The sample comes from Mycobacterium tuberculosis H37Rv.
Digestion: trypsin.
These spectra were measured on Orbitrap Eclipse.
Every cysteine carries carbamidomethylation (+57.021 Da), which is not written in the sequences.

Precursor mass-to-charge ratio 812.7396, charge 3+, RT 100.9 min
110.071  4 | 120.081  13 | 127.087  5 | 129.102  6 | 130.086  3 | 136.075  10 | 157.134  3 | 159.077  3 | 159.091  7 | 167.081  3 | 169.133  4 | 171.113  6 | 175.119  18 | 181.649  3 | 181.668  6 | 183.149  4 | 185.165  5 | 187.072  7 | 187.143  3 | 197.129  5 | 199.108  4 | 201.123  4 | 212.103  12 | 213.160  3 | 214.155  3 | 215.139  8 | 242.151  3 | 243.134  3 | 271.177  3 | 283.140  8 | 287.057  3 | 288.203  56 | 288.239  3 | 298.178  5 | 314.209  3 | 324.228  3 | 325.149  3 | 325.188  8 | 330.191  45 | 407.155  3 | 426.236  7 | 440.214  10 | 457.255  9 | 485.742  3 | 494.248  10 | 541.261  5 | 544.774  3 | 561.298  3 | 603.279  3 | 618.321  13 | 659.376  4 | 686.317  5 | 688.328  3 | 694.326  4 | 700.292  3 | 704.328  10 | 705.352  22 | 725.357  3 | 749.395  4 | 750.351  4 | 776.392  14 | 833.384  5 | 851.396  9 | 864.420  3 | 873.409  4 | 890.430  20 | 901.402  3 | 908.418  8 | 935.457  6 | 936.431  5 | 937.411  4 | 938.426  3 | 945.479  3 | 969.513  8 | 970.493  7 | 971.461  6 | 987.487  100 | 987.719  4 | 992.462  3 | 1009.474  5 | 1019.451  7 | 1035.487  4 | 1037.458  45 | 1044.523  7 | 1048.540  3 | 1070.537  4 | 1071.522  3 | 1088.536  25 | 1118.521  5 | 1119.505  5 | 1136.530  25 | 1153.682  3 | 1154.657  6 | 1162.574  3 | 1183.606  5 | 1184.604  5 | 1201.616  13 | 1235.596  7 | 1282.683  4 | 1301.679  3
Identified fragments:
120.081	F immonium
136.075	Y immonium
159.077	internal AS
169.133	internal PV-CO
171.113	a2
175.119	y1
185.165	internal VL-CO
187.072	internal GE
187.143	internal LT-CO
197.129	internal PV
199.108	b2
212.103	internal PN
213.160	internal VL
215.139	internal LT
271.177	y2-NH3
283.140	internal PNA
288.203	y2
298.178	b3
314.209	internal VLT
325.188	internal PVQ
407.155	internal QDY
426.236	b4
440.214	internal PVQD
494.248	y10^2+
541.261	b5
544.774	y11^2+
561.298	y5
603.279	internal PVQDY
618.321	y6
686.317	b6-H2O
688.328	y7-NH3
704.328	b6
705.352	y7
750.351	internal PVQDYF
776.392	y8
833.384	b7-H2O
851.396	b7
873.409	y9-NH3
890.430	y9
908.418	b8
987.487	y10
1019.451	b9-H2O
1037.458	b9
1088.536	y11
1118.521	b10-H2O
1119.505	b10-NH3
1136.530	b10
1183.606	y12-H2O
1184.604	y12-H2O isotope
1201.616	y12
1235.596	b11
1282.683	y13-H2O
Peptide: TPVQDYFGEVVLTPNASGGTDLR
Confidence: confident, 99%
PTMs: none | Precursor error: +0.0 ppm | Share of listed intensity explained: 71% | Bond coverage: 19 of 22 | Observed mass: 2435.197 Da